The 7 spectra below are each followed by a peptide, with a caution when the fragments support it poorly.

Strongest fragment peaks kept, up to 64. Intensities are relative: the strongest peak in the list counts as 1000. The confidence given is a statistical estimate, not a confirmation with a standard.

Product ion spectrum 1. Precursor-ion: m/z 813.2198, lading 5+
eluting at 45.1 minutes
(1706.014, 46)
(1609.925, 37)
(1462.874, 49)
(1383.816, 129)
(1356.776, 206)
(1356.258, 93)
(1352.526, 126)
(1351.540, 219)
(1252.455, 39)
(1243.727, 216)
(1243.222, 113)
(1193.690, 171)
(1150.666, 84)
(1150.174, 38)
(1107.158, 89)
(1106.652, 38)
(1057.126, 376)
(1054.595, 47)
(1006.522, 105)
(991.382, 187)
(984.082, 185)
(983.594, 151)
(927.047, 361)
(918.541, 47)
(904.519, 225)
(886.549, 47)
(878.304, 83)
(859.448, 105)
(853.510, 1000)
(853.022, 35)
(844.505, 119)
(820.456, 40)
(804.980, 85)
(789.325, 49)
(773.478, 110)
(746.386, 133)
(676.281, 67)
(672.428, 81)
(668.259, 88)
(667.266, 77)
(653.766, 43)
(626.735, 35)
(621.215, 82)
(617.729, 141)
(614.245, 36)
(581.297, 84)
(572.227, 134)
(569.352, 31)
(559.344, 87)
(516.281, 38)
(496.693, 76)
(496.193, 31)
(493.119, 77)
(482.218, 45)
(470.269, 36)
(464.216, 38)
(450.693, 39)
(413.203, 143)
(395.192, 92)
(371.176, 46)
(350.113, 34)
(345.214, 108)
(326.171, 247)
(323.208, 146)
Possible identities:
#1 DC[Carbamidomethyl]GC[Carbamidomethyl]KPC[Carbamidomethyl]IC[Carbamidomethyl]TVPEVSSVFIFPPKPK[Carboxymethyl]DVLTITLTPK - 65%
Assigned peaks: 345.214 y3 | 559.344 y5 | 672.428 y6 | 773.478 y7 | 886.549 y8 | 1383.816 y12 | 804.980 y14++ | 1706.014 y15 | 853.510 y15++ | 569.352 y15+++ | 927.047 y16++ | 983.594 y17++ | 1057.126 y18++ | 1106.652 y19++ | 1150.174 y20++ | 1193.690 y21++ | 1243.222 y22++ | 1356.258 y24++ | 904.519 y24+++ | 493.119 b4 | 621.215 b5 | 878.304 b7 | 991.382 b8 | 496.193 b8++ | 1252.455 b10 | 626.735 b10++ | 1351.540 b11 | 789.325 b13++ | 844.505 y15-H2O++ | 918.541 y16-NH3++ | 617.729 b10-H2O++ | 667.266 b11-H2O++ | 323.208 internal PPK | 326.171 internal VPE | 371.176 internal PC[Carbamidomethyl]I | 413.203 internal PEVS | 1107.158 y19++ 13C | 1243.727 y22++ 13C

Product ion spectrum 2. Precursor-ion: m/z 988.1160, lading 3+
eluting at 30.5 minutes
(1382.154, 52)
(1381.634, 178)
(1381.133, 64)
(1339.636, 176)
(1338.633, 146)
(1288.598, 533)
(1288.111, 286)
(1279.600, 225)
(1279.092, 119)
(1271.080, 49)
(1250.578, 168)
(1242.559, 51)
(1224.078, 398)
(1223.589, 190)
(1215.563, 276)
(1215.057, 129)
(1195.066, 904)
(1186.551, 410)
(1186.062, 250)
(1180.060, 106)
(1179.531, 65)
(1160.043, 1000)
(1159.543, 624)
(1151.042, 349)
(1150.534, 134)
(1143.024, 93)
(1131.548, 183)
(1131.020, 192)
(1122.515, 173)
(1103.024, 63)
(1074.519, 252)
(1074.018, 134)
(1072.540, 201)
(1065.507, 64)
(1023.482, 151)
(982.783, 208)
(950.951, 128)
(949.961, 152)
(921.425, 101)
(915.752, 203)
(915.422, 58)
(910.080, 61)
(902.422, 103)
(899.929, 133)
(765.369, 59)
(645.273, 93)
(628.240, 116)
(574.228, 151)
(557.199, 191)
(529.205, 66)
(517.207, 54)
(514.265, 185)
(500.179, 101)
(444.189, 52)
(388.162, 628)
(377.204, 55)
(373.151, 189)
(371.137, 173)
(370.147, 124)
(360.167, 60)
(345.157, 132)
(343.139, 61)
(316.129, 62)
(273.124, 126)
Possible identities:
#1 SNWE[Carbamidomethyl]AGNTFTC[Carbamidomethyl]SVLHEGLHNHHTEK - 75%
Assigned peaks: 377.204 y3 | 514.265 y4 | 765.369 y6 | 902.422 y7 | 1072.540 y9 | 1338.633 y11 | 949.961 y16++ | 1023.482 y17++ | 1074.018 y18++ | 1131.020 y19++ | 1159.543 y20++ | 1195.066 y21++ | 1288.111 y22++ | 1381.133 y23++ | 388.162 b3 | 574.228 b4 | 645.273 b5 | 1065.507 y18-NH3++ | 1122.515 y19-NH3++ | 1150.534 y20-H2O++ | 1151.042 y20-NH3++ | 1186.062 y21-H2O++ | 1186.551 y21-NH3++ | 1279.092 y22-H2O++ | 1279.600 y22-NH3++ | 370.147 b3-H2O | 371.137 b3-NH3 | 557.199 b4-NH3 | 628.240 b5-NH3 | 360.167 a3 | 345.157 internal WE[Carbamidomethyl]-CO | 373.151 internal WE[Carbamidomethyl] | 444.189 internal WE[Carbamidomethyl]A | 1074.519 y18++ 13C | 1160.043 y20++ 13C | 1339.636 y11 13C | 1381.634 y23++ 13C

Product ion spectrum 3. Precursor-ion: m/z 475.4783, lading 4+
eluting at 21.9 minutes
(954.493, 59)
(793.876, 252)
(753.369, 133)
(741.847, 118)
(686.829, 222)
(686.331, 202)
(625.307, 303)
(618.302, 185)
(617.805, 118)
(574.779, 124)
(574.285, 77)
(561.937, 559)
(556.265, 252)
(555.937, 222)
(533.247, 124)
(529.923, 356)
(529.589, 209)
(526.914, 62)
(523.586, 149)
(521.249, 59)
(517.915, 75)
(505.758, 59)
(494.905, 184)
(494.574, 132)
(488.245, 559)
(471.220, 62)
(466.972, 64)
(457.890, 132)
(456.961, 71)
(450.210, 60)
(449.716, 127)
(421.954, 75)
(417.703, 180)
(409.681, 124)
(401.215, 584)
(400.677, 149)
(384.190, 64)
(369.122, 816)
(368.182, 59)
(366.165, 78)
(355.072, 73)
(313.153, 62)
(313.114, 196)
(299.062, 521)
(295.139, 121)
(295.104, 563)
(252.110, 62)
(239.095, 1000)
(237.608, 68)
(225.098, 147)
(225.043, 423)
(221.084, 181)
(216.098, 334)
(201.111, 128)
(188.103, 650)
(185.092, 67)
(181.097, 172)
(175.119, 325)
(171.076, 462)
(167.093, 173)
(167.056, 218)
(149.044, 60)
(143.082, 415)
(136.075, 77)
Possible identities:
#1 NTPSQHSH[Carbamidomethyl]SIQHSPER - 60%
Assigned peaks: 175.119 y1 | 401.215 y3 | 201.111 y3++ | 488.245 y4 | 625.307 y5 | 753.369 y6 | 574.285 y9++ | 617.805 y10++ | 686.331 y11++ | 457.890 y11+++ | 793.876 y13++ | 529.589 y13+++ | 561.937 y14+++ | 216.098 b2 | 313.153 b3 | 471.220 b12+++ | 384.190 y3-NH3 | 368.182 y6-H2O++ | 741.847 y12-NH3++ | 295.139 b3-H2O | 188.103 a2 | 450.210 internal PSQH | 529.923 y13+++ 13C | 686.829 y11++ 13C

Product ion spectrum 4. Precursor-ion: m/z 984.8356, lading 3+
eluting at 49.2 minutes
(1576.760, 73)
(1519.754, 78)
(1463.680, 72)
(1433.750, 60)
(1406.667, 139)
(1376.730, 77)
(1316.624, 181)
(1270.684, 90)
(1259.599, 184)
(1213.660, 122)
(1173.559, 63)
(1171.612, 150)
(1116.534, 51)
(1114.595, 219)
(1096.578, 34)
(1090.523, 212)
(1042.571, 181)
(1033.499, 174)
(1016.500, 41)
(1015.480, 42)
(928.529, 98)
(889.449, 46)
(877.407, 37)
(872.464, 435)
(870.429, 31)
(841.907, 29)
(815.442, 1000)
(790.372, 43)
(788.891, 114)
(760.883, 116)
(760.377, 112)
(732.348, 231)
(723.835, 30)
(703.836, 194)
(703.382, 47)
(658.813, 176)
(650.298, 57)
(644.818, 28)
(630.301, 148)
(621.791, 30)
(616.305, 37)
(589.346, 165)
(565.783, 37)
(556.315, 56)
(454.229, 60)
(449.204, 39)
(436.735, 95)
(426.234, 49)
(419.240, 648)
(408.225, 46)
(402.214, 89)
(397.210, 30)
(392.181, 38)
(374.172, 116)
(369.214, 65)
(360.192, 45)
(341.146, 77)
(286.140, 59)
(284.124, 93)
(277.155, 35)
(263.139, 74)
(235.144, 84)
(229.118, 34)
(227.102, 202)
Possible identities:
#1 VPYPVFE[Carbamidomethyl]SNPEFLYVEGLPEGIPFR - 25%
#2 VPYPVFESNPEFLYVEGLPE[Carbamidomethyl]GIPFR - 15%
#3 VPYPVFESNPE[Carbamidomethyl]FLYVEGLPEGIPFR - 15%
Same sequence; the site is what is uncertain.
Assigned peaks (first sequence): 419.240 y3 | 589.346 y5 | 815.442 y7 | 408.225 y7++ | 928.529 y8 | 1114.595 y10 | 1213.660 y11 | 1376.730 y12 | 360.192 b3 | 556.315 b5 | 703.382 b6 | 889.449 b7 | 1090.523 b9 | 1316.624 b11 | 1463.680 b12 | 1576.760 b13 | 402.214 y3-NH3 | 1096.578 y10-H2O | 227.102 internal PE | 229.118 internal VE | 235.144 internal YV-CO | 263.139 internal YV | 277.155 internal LY | 284.124 internal PEG | 286.140 internal VEG | 341.146 internal NPE | 374.172 internal PEF | 392.181 internal YVE | 397.210 internal EGLP | 449.204 internal YVEG

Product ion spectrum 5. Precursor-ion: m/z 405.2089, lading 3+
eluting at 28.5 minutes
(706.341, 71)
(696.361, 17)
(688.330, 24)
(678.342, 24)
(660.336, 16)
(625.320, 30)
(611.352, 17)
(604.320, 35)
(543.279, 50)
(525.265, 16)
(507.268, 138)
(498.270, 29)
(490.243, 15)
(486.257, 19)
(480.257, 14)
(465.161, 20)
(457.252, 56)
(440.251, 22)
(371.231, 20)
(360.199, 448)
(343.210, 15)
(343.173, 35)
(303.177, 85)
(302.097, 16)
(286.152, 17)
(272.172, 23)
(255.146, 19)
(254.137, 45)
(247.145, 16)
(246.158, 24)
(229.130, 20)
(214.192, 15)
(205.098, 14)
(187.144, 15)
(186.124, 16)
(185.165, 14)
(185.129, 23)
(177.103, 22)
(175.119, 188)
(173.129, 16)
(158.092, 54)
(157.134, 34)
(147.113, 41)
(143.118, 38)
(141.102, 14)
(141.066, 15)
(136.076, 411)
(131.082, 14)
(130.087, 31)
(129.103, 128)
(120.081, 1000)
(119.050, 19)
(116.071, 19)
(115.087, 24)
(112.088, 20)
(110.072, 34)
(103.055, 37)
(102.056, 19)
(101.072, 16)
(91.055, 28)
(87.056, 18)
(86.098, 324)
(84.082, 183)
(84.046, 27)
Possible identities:
#1 KLEDGYFGGAR as its M+1 isotope - 99%
Assigned peaks: 175.119 y1 | 246.158 y2 | 303.177 y3 | 360.199 y4 | 507.268 y5 | 254.137 y5++ | 371.231 b3 | 486.257 b4 | 543.279 b5 | 706.341 b6 | 158.092 y1-NH3 | 229.130 y2-NH3 | 286.152 y3-NH3 | 343.173 y4-NH3 | 490.243 y5-NH3 | 525.265 b5-H2O | 688.330 b6-H2O | 214.192 a2 | 678.342 a6 | 177.103 internal FG-CO | 205.098 internal FG | 302.097 internal EDG | 465.161 internal EDGY | 84.046 imm. E-H2O | 84.082 imm. K-NH3 | 86.098 imm. L/I | 102.056 imm. E | 112.088 imm. R-NH3 | 120.081 imm. F | 136.076 imm. Y

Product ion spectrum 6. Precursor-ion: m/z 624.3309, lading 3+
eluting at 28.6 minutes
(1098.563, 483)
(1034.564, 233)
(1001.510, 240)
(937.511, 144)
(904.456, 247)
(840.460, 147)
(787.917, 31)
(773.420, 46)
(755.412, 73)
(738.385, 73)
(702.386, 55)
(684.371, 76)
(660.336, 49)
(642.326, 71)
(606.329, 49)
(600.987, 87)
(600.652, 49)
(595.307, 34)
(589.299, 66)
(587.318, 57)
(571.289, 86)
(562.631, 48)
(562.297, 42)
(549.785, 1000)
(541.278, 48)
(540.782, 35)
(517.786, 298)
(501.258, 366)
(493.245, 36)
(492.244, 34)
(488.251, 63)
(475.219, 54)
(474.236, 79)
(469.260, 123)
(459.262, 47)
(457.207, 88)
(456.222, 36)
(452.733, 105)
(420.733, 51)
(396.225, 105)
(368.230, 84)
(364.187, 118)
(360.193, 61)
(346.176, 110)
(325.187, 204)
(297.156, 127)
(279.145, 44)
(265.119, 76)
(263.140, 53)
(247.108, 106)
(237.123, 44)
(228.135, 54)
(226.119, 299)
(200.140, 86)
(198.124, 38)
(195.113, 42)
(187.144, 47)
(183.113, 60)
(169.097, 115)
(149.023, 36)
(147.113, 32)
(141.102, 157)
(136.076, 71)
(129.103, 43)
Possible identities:
#1 APQVYTIPPPKE[Carbamidomethyl]QM[Oxidation]AK - 40%
#2 APQVYTIPPPK[Carbamidomethyl]EQM[Oxidation]AK - 35%
Same sequence; the site is what is uncertain.
Assigned peaks (first sequence): 147.113 y1 | 493.245 y4 | 904.456 y7 | 452.733 y7++ | 1001.510 y8 | 501.258 y8++ | 1098.563 y9 | 549.785 y9++ | 606.329 y10++ | 738.385 y12++ | 787.917 y13++ | 600.652 y15+++ | 169.097 b2 | 297.156 b3 | 396.225 b4 | 660.336 b6 | 773.420 b7 | 129.103 y1-H2O | 200.140 y2-H2O | 840.460 y7-CH4SO | 420.733 y7-CH4SO++ | 937.511 y8-CH4SO | 469.260 y8-CH4SO++ | 1034.564 y9-CH4SO | 517.786 y9-CH4SO++ | 540.782 y9-H2O++ | 279.145 b3-H2O | 541.278 b5-H2O | 642.326 b6-H2O | 755.412 b7-H2O | 141.102 a2 | 368.230 a4 | 195.113 internal PP | 198.124 internal PQ-CO | 226.119 internal PQ | 228.135 internal QV | 237.123 internal YT-CO | 247.108 internal YT-H2O | 263.140 internal VY | 265.119 internal YT | 325.187 internal PQV | 346.176 internal VYT-H2O | 364.187 internal VYT | 488.251 internal PQVY | 492.244 internal QVYT | 589.299 internal PQVYT | 702.386 internal PQVYTI | 136.076 imm. Y | 600.987 y15+++ 13C

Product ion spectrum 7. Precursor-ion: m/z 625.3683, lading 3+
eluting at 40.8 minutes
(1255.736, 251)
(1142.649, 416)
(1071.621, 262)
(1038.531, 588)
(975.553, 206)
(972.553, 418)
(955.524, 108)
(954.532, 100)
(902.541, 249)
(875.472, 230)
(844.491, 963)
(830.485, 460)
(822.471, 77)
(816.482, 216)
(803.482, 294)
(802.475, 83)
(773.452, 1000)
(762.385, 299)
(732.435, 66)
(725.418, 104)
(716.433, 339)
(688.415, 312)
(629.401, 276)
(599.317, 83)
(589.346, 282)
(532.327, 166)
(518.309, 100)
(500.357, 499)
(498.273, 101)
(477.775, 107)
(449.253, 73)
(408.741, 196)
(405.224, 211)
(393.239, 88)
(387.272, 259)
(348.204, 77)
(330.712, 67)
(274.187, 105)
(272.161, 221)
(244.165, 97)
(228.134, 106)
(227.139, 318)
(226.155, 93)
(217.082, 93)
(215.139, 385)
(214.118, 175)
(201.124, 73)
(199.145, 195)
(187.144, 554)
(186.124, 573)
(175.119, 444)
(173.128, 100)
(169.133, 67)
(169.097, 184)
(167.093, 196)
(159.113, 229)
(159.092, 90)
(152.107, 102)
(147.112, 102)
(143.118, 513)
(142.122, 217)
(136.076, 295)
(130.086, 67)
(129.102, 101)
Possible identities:
#1 LTPLH[Carbamidomethyl]LAVQAGSEIIVR - 90%
Assigned peaks: 175.119 y1 | 274.187 y2 | 387.272 y3 | 500.357 y4 | 629.401 y5 | 716.433 y6 | 773.452 y7 | 844.491 y8 | 972.553 y9 | 1071.621 y10 | 1142.649 y11 | 1255.736 y12 | 725.418 y13++ | 830.485 y15++ | 215.139 b2 | 732.435 b6 | 803.482 b7 | 902.541 b8 | 954.532 y9-H2O | 955.524 y9-NH3 | 477.775 y9-H2O++ | 393.239 b7-H2O++ | 187.144 a2 | 217.082 internal SE | 228.134 internal VQ | 405.224 internal PLH[Carbamidomethyl] | 518.309 internal PLH[Carbamidomethyl]L | 589.346 internal PLH[Carbamidomethyl]LA | 688.415 internal PLH[Carbamidomethyl]LAV

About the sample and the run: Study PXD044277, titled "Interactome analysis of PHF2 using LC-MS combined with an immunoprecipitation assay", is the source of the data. Sample organism: Homo sapiens. Experimental condition: strain: HepG2; material: cells; genotype: overexpression of Flag/SBP-tagged PHF2; extract: anti-Flag affinity pull-down; treatment: bait: Flag/SBP-PHF2. Digest: trypsin. Acquisition details: instrument Q Exactive, fragmentation HCD.